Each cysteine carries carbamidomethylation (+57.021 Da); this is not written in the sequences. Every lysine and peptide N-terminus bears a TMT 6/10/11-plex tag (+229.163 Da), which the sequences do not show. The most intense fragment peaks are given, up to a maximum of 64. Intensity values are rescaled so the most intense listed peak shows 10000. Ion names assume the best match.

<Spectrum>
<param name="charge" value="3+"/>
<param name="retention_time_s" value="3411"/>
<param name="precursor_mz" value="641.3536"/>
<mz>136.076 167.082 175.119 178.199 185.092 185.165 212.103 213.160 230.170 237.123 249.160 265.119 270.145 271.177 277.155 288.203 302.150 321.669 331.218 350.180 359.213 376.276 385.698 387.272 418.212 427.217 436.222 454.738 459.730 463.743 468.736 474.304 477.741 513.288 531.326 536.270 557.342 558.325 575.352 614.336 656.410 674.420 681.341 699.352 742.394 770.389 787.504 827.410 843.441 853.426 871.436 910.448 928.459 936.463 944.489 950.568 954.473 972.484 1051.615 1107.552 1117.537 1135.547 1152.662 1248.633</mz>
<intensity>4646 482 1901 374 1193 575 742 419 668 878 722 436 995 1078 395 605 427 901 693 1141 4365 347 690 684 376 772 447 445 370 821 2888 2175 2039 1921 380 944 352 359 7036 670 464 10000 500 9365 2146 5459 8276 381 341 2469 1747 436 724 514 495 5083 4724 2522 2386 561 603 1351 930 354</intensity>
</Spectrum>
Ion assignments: 175.119 y1 +R | 288.203 y2 +L | 387.272 y3 +V | 474.304 y4 +S | 575.352 y5 +T | 674.420 y6 +V | 787.504 y7 +L | 950.568 y8 +Y | 1051.615 y9 +T | 1152.662 y10 +T | 359.213 b1 +E | 513.288 b3 +PG | 699.352 b5 +EG | 770.389 b6 +A | 871.436 b7 +T | 972.484 b8 +T | 1135.547 b9 +Y | 1248.633 b10 +L | 271.177 y2-NH3 | 557.342 y5-H2O | 558.325 y5-NH3 | 656.410 y6-H2O | 681.341 b5-H2O | 853.426 b7-H2O | 954.473 b8-H2O | 1117.537 b9-H2O | 331.218 a1 | 742.394 a6 | 843.441 a7 | 944.489 a8 | 1107.552 a9 | 185.165 int. LV-CO | 213.160 int. LV | 237.123 int. TY-CO | 249.160 int. YL-CO | 265.119 int. TY | 277.155 int. YL | 136.076 Imm-Y | 230.170 tag ion
Candidates:
1. EPGEGATTYLVTSVLR | 0.99
Chemical formula: C82[13C]4H141N20[15N]O28; Calculated mass: 1921.0359 Da; Precursor error: +1.6 ppm; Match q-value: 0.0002; Neutral mass: 1921.039 Da

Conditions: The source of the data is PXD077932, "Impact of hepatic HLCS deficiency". The sample derives from Mus musculus. Sample conditions: run type: fraction series; material: liver; genotype: Hlcs floxed; time: 24 h fasted; tmt mix: eGFP-injected control and iCre-injected Hlcs liver knockout; fraction: 2. Proteolysis: trypsin. Mass spectrometer: Orbitrap Fusion Lumos. Fragmentation method: HCD.